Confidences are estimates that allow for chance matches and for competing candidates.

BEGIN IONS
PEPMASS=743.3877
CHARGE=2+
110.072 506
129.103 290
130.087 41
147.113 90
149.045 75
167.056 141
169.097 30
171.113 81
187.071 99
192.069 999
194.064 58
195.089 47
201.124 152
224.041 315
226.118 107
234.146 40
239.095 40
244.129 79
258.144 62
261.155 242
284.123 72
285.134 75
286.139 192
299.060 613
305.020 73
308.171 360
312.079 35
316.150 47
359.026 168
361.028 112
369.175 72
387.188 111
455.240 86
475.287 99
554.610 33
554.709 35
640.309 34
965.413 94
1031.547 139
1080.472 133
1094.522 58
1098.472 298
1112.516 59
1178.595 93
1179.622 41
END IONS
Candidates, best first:
1. IGHFANIEETLNK [0.99]
Formula: C66H104N18O21
Calculated monoisotopic mass: 1484.7623 Da
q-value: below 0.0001
From protein: Septum site-determining protein DivIVA (divIVA, P71021)
Position in protein: 57-69
Precursor neutral mass: 1484.761 Da
Order not fixed by the main ion series: I1-G2, A5-N6, I7-E9
Marked peaks: H immonium 110.072, y1-H2O 129.103, y1-NH3 130.087, y1 147.113, b2 171.113, y2-NH3 244.129, y2 261.155, b3 308.171, b4 455.240, y4 475.287, b6 640.309, y9 1031.547, b10-H2O 1094.522, b10 1112.516, y10 1178.595

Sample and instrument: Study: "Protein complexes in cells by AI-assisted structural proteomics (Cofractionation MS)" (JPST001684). Sample: Bacillus subtilis subsp. subtilis str. 168. Conditions of this sample: strain: 168. The protease used was trypsin. The measurements were made on Q Exactive.